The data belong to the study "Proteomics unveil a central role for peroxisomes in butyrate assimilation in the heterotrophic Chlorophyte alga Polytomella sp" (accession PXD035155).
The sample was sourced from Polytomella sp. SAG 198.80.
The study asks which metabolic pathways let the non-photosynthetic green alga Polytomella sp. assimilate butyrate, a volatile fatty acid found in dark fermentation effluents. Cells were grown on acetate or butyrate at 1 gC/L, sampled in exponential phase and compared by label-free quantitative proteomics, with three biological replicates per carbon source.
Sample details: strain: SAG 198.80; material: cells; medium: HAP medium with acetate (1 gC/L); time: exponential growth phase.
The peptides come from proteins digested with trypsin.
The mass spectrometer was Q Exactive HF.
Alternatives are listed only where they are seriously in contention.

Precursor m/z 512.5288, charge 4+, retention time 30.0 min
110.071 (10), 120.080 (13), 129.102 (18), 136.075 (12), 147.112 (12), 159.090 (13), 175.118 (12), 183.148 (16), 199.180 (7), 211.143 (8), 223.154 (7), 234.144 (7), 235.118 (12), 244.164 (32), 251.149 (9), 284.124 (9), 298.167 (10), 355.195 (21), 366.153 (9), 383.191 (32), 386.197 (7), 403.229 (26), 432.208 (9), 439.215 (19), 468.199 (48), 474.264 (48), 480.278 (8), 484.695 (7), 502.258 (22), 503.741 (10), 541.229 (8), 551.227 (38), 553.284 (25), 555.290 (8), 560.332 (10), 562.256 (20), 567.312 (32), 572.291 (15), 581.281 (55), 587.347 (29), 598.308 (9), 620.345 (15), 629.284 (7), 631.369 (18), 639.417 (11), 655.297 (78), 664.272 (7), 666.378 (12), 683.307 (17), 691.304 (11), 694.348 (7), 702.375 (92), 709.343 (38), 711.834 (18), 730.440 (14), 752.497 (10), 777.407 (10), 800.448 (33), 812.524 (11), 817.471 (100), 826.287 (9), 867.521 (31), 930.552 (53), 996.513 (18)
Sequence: HIC(+57.02)GLQVGDSLDLKGPIPK, probability 0.99
PTMs: carbamidomethylation on C3 | Elemental formula: C90H151N25O27S | Calculated monoisotopic mass: 2046.0932 Da | Error: -3.5 ppm | Matched intensity: 24% | Cleavages seen: 10 of 18 | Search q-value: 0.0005 | Measured neutral mass: 2046.086 Da | Stretches of unproven order: H1-I2, C3-G4, G8-L11, K14-I17
Fragment annotation: 110.071 immonium H, 129.102 y1-H2O, 147.112 y1, 223.154 a2, 244.164 y2, 251.149 b2, 468.199 b4, 553.284 a5, 581.281 b5, 620.345 y12 2+, 639.417 y6, 709.343 b6, 752.497 y7, 867.521 y8